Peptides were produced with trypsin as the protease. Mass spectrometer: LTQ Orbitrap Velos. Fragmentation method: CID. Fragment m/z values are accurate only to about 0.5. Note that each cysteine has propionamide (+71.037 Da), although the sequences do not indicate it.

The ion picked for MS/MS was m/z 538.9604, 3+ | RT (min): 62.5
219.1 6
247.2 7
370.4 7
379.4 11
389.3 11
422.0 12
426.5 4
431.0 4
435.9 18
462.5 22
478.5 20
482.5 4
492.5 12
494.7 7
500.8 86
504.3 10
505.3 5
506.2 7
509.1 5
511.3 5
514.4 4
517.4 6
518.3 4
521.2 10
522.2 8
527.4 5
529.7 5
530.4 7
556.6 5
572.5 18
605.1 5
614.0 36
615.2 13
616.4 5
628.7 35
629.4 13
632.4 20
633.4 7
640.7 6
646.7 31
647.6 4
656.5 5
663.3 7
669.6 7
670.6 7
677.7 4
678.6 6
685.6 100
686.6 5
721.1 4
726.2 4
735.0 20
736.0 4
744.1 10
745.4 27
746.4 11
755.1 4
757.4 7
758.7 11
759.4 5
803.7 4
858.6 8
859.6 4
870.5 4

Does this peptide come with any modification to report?
No.

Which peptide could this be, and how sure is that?
DDRLKEILQDIEK (firm)

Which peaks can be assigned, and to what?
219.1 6 ?
247.2 7 ?
370.4 7 ?
379.4 11 b6++
389.3 11 y3
422.0 12 ?
426.5 4 ?
431.0 4 ?
435.9 18 b7++
462.5 22 y11+++
478.5 20 ?
482.5 4 ?
492.5 12 b8++
494.7 7 ?
500.8 86 y12+++
504.3 10 y4
505.3 5 y4 iso1
506.2 7 ?
509.1 5 ?
511.3 5 ?
514.4 4 ?
517.4 6 ?
518.3 4 ?
521.2 10 ?
522.2 8 ?
527.4 5 ?
529.7 5 ?
530.4 7 ?
556.6 5 ?
572.5 18 ?
605.1 5 ?
614.0 36 b10++
615.2 13 ?
616.4 5 ?
628.7 35 ?
629.4 13 ?
632.4 20 y5
633.4 7 y5 iso1
640.7 6 ?
646.7 31 ?
647.6 4 ?
656.5 5 ?
663.3 7 ?
669.6 7 ?
670.6 7 b11++
677.7 4 ?
678.6 6 ?
685.6 100 ?
686.6 5 ?
721.1 4 ?
726.2 4 ?
735.0 20 b12++
736.0 4 ?
744.1 10 ?
745.4 27 y6
746.4 11 y6 iso1
755.1 4 ?
757.4 7 b6
758.7 11 ?
759.4 5 ?
803.7 4 ?
858.6 8 y7
859.6 4 y7 iso1
870.5 4 b7

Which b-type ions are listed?
b6, b7, b8, b10, b11 and b12.

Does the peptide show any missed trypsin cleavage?
Total missed: 2 (after R3 and K5).

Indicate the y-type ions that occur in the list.
y3, y4, y5, y6, y7, y11 and y12.

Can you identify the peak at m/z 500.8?
The peak at m/z 500.8 is y12+++: the last 12 residues (DRLKEILQDIEK), charge 3+.